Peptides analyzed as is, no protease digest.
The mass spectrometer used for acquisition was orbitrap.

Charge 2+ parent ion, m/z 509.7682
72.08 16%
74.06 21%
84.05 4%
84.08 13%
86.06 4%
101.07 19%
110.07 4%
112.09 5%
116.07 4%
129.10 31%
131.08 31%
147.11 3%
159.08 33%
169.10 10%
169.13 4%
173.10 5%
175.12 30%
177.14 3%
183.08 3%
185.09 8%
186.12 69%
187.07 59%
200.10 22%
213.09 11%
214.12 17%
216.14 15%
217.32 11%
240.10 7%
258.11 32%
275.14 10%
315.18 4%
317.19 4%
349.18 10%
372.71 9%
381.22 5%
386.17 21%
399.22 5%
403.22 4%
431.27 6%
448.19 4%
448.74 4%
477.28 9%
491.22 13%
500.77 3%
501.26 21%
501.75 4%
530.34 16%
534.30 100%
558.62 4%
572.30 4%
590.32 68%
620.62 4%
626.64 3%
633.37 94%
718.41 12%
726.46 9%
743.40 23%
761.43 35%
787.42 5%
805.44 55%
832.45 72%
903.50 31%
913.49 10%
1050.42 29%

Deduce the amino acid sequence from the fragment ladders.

Precursor m/z = 509.7682, charge = 2+, neutral mass = 1017.522 Da.

y series from the C-terminal end, starting value H2O + H+ (19.018):
y1 175.12: +156.10 = R
y3 349.18: +174.06 = a gap that may be A + C, or S + S (this step gives no order)
y4 477.28: +128.10 = K
y5 534.30: +57.02 = G
y6 633.37: +99.07 = V
y7 761.43: +128.06 = Q
y8 832.45: +71.02 = A
y9 903.50: +71.05 = A
End of the y ladder to MH+: 115.03 = D

b ions read from the N-terminal end; the starting point is a proton (1.007):
b? 187.07: +186.06 = a gap that may be W, or A + D, or E + G (this step gives no order)
b? 258.11: +71.04 = A
b? 386.17: +128.06 = Q

From these steps alone: DAAQVGK[gap 174.06]R.

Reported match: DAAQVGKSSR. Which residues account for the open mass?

The gap of 174.06 is SS, calculated 174.064.
The peptide's calculated mass is 1017.520 Da.

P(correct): 99%
Fragment annotation: 72.08 Imm-V | 84.05 Imm-Q-NH3 | 84.08 Imm-K-NH3 | 101.07 Imm-Q | 112.09 Imm-R-NH3 | 159.08 a2 | 175.12 y1 | 186.12 int(GK) | 187.07 b2 | 200.10 int(AQ) | 216.14 int(KS) | 240.10 b3-H2O | 258.11 b3 | 317.19 y6++ | 349.18 y3 | 372.71 y7-NH3++ | 381.22 y7++ | 386.17 b4 | 477.28 y4 | 500.77 prec-H2O++ | 501.26 prec-NH3++ | 534.30 y5 | 633.37 y6 | 761.43 y7 | 832.45 y8 | 903.50 y9